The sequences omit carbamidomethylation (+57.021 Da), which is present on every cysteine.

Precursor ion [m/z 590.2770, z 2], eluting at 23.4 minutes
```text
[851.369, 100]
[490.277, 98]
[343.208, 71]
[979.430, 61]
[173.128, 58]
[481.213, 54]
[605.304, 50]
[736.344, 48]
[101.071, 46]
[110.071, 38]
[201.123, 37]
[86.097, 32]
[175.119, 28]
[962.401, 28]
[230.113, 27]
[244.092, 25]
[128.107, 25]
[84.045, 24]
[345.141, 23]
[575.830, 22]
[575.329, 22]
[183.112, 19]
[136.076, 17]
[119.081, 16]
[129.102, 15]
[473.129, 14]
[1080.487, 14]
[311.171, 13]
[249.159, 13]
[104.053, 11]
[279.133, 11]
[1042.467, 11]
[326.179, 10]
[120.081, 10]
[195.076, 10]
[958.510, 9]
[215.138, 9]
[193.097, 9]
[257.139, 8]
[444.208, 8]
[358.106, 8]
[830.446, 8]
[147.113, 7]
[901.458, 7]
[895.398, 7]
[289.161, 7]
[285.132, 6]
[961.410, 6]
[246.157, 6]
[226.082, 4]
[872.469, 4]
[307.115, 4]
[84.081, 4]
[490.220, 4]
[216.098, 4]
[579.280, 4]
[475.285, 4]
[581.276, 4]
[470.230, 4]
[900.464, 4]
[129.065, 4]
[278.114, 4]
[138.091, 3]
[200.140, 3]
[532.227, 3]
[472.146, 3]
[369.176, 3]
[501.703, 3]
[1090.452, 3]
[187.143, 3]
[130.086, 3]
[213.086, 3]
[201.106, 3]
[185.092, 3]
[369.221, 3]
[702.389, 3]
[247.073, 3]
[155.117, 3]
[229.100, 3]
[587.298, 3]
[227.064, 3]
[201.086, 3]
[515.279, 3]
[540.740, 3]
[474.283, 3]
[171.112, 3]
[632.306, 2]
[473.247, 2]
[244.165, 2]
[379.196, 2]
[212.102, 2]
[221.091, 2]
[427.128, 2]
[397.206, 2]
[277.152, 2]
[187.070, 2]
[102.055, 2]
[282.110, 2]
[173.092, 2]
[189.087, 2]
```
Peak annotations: 84.045 is imm. Q-NH3, 101.071 is imm. Q, 104.053 is imm. M, 120.081 is imm. F, 173.128 is a2, 175.119 is y1, 183.112 is b2-H2O, 201.123 is b2, 212.102 is internal TQ-H2O, 216.098 is internal QD-CO, 230.113 is internal TQ, 244.092 is internal QD, 246.157 is y2, 247.073 is internal DM, 311.171 is b3-H2O, 326.179 is y3-NH3, 343.208 is y3, 345.141 is internal TQD, 444.208 is b4, 473.247 is y4-NH3, 481.213 is y8-H2O 2+, 490.220 is y8 2+, 490.277 is y4, 532.227 is y9-NH3 2+, 540.740 is y9 2+, 581.276 is p-H2O 2+, 587.298 is y5-H2O, 605.304 is y5, 736.344 is y6, 851.369 is y7, 962.401 is y8-NH3, 979.430 is y8, 1080.487 is y9
Matches:
  VTQDMDFPAR, probability 99%
Formula: C50H78N14O17S
Calculated mass: 1178.5390 Da
Mass error: +0.4 ppm
Explained intensity: 66%
Bond coverage: 9 of 9
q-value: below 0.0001
From protein: Salivary secreted peptide (NEZAVI_LOCUS13251, A0A9P0MVD9)
Residues: 114-123
Taxon: Nezara viridula
Precursor neutral mass: 1178.539 Da
Residues whose order the peaks leave open: none

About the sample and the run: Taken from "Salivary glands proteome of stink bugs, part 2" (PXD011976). This one is from Nezara viridula. Experimental condition: material: salivary glands; sex and stage: mature female; extract: soluble protein extract, trypsin digest. Cleaved with trypsin. Data were collected on Q Exactive Plus.